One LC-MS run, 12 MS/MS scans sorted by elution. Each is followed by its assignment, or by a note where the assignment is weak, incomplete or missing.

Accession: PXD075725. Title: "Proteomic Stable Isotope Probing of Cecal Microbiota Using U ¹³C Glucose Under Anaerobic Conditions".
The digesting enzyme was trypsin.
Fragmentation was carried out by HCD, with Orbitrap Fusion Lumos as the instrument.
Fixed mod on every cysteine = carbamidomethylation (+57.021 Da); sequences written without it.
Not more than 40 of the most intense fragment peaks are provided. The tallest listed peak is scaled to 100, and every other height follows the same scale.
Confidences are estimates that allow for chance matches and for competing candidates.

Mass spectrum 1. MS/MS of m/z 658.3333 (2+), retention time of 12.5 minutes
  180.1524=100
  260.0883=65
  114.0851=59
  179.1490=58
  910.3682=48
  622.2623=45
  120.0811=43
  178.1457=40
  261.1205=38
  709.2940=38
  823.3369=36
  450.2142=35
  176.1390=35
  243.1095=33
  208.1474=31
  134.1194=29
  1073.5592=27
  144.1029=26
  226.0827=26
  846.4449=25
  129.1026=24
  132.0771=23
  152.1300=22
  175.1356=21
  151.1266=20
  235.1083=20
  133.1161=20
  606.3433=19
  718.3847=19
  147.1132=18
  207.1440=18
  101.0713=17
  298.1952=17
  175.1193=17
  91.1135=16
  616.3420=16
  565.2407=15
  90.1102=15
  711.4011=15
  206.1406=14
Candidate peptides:
#1 NQSQEINQLNK (confidence 90%)
Precursor mass error: -0.6 ppm
Matched intensity: 13%
Stretches of unproven order: N1-Q2, S3-I6, N7-N10
Marked peaks: 243.1095 (b2), 1073.5592 (y9), 226.0827 (b2-NH3), 129.1026 (y1-H2O), 147.1132 (y1), 101.0713 (imm. Q), 616.3420 (y5)

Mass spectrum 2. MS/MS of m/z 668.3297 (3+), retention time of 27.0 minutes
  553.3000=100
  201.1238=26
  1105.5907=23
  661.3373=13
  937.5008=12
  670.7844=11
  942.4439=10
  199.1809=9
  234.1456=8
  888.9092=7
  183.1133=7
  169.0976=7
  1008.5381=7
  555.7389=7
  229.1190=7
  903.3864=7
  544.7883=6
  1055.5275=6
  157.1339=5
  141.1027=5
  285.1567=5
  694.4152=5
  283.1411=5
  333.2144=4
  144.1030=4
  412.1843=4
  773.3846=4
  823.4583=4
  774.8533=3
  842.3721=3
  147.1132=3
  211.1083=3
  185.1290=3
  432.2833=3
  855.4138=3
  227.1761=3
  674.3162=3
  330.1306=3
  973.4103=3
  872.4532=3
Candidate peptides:
#1 LIEVIQGENTPDEM[Oxidation]RDK (confidence 90%)
Precursor mass error: -0.2 ppm
Matched intensity: 8%
Stretches of unproven order: E3-V4, I5-E13, M14-D16
Marked peaks: 199.1809 (a2), 888.9092 (y15++), 283.1411 (y4++), 774.8533 (y13++), 147.1132 (y1), 227.1761 (b2)

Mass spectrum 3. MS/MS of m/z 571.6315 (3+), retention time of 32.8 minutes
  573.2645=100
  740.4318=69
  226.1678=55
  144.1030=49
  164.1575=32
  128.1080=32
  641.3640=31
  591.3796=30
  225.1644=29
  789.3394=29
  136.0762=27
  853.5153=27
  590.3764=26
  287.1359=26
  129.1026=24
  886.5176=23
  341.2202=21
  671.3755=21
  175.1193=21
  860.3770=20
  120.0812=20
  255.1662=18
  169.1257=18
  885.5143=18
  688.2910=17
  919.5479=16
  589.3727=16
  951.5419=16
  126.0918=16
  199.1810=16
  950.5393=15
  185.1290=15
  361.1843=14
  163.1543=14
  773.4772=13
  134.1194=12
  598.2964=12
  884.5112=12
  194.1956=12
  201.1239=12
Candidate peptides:
#1 KVNADLVLATDPDADR (confidence 99%)
Precursor mass error: -0.8 ppm
Matched intensity: 35%
Stretches of unproven order: K1-L6, P12-D13, A14-D15
Marked peaks: 573.2645 (y5), 740.4318 (b7), 641.3640 (b6), 789.3394 (y7), 853.5153 (b8), 287.1359 (y5++), 175.1193 (y1), 860.3770 (y8), 688.2910 (y6), 361.1843 (y3)

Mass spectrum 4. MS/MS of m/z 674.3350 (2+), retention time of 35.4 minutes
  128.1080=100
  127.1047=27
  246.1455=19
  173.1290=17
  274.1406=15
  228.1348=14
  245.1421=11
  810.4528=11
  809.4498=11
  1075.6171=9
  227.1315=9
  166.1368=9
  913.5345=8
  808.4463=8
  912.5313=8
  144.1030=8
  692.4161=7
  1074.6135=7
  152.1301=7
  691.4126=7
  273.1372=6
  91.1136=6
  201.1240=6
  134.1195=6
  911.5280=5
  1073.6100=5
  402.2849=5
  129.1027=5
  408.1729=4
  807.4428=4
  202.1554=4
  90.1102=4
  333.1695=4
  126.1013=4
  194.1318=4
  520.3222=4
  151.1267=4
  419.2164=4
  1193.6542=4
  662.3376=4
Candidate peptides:
#1 TVEENITDEIGK (confidence 60%)
Marked peaks: 173.1290 (a2), 201.1240 (b2), 129.1027 (y1-H2O), 662.3376 (y6)

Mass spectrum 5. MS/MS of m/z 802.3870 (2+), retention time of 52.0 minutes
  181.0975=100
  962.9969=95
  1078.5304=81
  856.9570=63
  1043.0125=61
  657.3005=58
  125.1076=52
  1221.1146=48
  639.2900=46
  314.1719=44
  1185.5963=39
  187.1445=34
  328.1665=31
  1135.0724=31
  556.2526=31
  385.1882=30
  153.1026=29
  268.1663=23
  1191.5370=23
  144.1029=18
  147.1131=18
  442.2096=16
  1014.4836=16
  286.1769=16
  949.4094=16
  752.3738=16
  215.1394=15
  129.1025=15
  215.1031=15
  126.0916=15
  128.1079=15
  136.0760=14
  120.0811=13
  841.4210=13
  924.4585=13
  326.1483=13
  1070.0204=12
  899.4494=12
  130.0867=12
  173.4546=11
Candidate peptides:
#1 VDVVLECSGFYTSK (confidence 90%)
Precursor mass error: -0.3 ppm
Matched intensity: 15%
Stretches of unproven order: V1-D2, L5-E6, C7-S13
Marked peaks: 314.1719 (b3), 1191.5370 (y10), 147.1131 (y1), 286.1769 (a3), 949.4094 (y8), 129.1025 (y1-H2O), 215.1031 (b2), 136.0760 (imm. Y), 120.0811 (imm. F), 130.0867 (y1-NH3)

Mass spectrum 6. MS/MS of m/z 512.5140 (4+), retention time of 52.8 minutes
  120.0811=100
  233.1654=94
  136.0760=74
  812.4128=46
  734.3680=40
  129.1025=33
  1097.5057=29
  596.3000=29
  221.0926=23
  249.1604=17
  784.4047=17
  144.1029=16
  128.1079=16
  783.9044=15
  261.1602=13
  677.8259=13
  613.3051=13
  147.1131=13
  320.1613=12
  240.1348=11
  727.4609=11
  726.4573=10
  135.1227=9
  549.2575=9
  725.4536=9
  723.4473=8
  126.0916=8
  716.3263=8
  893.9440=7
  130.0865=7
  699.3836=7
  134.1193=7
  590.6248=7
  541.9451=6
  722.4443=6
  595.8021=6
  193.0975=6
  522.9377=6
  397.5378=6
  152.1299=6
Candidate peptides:
#1 FIYGVLEKPFHNYYEK (confidence 99%)
Precursor mass error: +0.9 ppm
Matched intensity: 79%
Stretches of unproven order: F1-I2, P9-H11, N12-E15
Marked peaks: 120.0811 (imm. F), 233.1654 (a2), 136.0760 (imm. Y), 812.4128 (y13++), 734.3680 (y11++), 129.1025 (y1-H2O), 1097.5057 (y8), 596.3000 (y14+++), 221.0926 (int YG), 784.4047 (y12++ isotope), 783.9044 (y12++), 261.1602 (b2), 677.8259 (y10++), 613.3051 (y9++), 147.1131 (y1), 320.1613 (int YGV), 549.2575 (y8++), 716.3263 (y5), 893.9440 (y14++), 130.0865 (y1-NH3), 541.9451 (y13+++), 193.0975 (int YG-CO), 522.9377 (y12+++)

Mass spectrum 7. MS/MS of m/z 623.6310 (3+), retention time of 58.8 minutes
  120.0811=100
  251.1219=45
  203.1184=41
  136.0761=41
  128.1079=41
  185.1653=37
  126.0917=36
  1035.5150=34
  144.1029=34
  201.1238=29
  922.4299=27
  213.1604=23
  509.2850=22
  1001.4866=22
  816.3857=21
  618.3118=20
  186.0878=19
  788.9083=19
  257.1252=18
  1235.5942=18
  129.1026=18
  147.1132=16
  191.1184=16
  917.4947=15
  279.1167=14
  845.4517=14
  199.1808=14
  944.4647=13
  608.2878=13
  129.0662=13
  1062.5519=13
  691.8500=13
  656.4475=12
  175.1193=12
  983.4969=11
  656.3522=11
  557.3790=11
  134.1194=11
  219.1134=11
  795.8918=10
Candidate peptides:
#1 FMAGQVSFGPWYDHVK (confidence 90%)
Precursor mass error: -0.2 ppm
Matched intensity: 35%
Stretches of unproven order: F1-M2, A3-V6, S7-F8, P10-V15
Marked peaks: 120.0811 (imm. F), 251.1219 (a2), 136.0761 (imm. Y), 1001.4866 (y8), 257.1252 (int AGQ), 1235.5942 (y10), 129.1026 (y1-H2O), 147.1132 (y1), 279.1167 (b2), 944.4647 (y7), 795.8918 (y14++)

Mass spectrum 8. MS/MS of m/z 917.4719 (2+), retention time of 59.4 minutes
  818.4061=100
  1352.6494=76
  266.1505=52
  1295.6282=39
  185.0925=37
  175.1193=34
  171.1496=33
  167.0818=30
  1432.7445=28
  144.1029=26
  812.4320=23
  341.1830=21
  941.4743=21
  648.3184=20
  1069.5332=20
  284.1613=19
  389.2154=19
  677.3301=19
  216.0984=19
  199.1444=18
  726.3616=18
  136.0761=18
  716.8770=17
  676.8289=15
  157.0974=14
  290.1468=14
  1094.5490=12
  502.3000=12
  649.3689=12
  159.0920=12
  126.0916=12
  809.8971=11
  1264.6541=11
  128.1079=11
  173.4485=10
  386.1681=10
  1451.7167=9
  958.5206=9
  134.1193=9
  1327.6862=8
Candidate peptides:
#1 VVPSVGPEQEYFLVDR (confidence 99%)
Precursor mass error: -0.9 ppm
Matched intensity: 78%
Stretches of unproven order: P3-S4, P7-E8
Marked peaks: 818.4061 (y14++), 1352.6494 (y11), 266.1505 (int VPS-H2O), 1295.6282 (y10), 185.0925 (int PS), 175.1193 (y1), 171.1496 (a2), 167.0818 (int PS-H2O), 812.4320 (y6), 341.1830 (int PSVG), 941.4743 (y7), 648.3184 (y10++), 1069.5332 (y8), 284.1613 (int VPS), 389.2154 (y3), 677.3301 (y11++ isotope), 199.1444 (b2), 726.3616 (y12++), 136.0761 (imm. Y), 676.8289 (y11++), 157.0974 (int VG), 290.1468 (y2), 502.3000 (y4), 649.3689 (y5), 809.8971 (y14-NH3++), 1451.7167 (y12)

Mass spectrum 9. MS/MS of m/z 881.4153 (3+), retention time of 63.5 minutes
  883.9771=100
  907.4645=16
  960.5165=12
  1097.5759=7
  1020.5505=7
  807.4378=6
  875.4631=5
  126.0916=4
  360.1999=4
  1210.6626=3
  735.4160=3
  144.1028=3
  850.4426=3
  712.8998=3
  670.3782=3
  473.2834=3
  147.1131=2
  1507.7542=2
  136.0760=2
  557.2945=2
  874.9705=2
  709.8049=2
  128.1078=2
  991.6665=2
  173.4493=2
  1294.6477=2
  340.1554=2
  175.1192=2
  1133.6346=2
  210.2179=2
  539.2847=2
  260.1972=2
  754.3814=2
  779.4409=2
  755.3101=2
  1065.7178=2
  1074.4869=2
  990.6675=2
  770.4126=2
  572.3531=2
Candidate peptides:
#1 TGEYHTLTGNMSGCLIGDYVIGQR (confidence 90%)
Precursor mass error: -0.9 ppm
Matched intensity: 20%
Stretches of unproven order: T1-N10, M11-C14, G22-Q23
Marked peaks: 907.4645 (y8), 1020.5505 (y9), 360.1999 (y3), 735.4160 (y6), 850.4426 (y7), 473.2834 (y4), 136.0760 (imm. Y), 175.1192 (y1), 1133.6346 (y10), 755.3101 (b14++), 1074.4869 (b10), 572.3531 (y5)

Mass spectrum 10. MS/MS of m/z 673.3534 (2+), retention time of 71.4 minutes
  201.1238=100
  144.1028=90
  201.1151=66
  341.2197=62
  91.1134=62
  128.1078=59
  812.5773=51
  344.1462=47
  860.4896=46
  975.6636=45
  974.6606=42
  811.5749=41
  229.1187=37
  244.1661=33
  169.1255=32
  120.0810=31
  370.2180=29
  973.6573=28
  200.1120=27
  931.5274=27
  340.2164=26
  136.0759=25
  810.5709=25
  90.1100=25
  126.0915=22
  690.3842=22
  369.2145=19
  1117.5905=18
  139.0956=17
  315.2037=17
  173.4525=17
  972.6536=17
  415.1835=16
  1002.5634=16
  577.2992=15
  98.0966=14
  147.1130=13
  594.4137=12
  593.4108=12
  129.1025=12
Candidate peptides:
#1 DLDAAGLLFDAPK (confidence 99%)
Precursor mass error: -0.2 ppm
Matched intensity: 34%
Stretches of unproven order: D1-L2, G6-L7, F9-D10
Marked peaks: 201.1238 (a2), 344.1462 (b3), 860.4896 (y8), 229.1187 (b2), 244.1661 (y2), 120.0810 (imm. F), 931.5274 (y9), 690.3842 (y6), 1117.5905 (y11), 315.2037 (y3), 415.1835 (b4), 1002.5634 (y10), 577.2992 (y5), 147.1130 (y1), 129.1025 (y1-H2O)

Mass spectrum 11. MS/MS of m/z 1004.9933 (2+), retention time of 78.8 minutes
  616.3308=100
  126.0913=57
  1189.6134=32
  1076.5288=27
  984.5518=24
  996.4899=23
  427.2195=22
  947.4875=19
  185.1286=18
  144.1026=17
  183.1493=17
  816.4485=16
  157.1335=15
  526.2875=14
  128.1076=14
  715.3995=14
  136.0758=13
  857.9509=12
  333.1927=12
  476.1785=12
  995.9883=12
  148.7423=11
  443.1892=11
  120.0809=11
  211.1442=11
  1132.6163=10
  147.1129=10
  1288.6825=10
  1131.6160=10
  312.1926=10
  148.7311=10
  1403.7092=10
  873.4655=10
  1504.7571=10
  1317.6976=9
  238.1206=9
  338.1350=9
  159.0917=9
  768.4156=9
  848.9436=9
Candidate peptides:
#1 QPESSYWFPAQLLEWK (confidence 90%)
Precursor mass error: -0.5 ppm
Matched intensity: 23%
Stretches of unproven order: Q1-Y6, P9-E14
Marked peaks: 984.5518 (y8), 996.4899 (precursor-NH3++), 136.0758 (imm. Y), 333.1927 (y2), 995.9883 (precursor-H2O++), 120.0809 (imm. F), 1132.6163 (y9 isotope), 147.1129 (y1), 1131.6160 (y9), 1317.6976 (y10), 338.1350 (b3-NH3), 159.0917 (imm. W)

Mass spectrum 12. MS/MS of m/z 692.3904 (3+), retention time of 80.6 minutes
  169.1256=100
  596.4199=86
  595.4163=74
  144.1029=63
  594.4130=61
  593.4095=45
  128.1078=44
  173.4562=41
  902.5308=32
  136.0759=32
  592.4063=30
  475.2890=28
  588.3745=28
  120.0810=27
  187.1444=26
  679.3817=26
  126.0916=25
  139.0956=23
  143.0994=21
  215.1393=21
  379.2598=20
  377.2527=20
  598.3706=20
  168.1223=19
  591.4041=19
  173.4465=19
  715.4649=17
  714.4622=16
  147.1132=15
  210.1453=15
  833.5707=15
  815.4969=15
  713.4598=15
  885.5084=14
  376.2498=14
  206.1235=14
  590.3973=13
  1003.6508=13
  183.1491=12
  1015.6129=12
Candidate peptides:
#1 TLLYQVPGGMLSNLISQLK (confidence 90%)
Precursor mass error: -0.1 ppm
Matched intensity: 22%
Stretches of unproven order: T1-L2, L3-V6, P7-M10, N13-L14, S16-L18
Marked peaks: 902.5308 (y8), 136.0759 (imm. Y), 475.2890 (y4), 588.3745 (y5), 187.1444 (a2), 679.3817 (y13++), 215.1393 (b2), 147.1132 (y1), 815.4969 (y7), 885.5084 (y8-NH3), 1015.6129 (y9)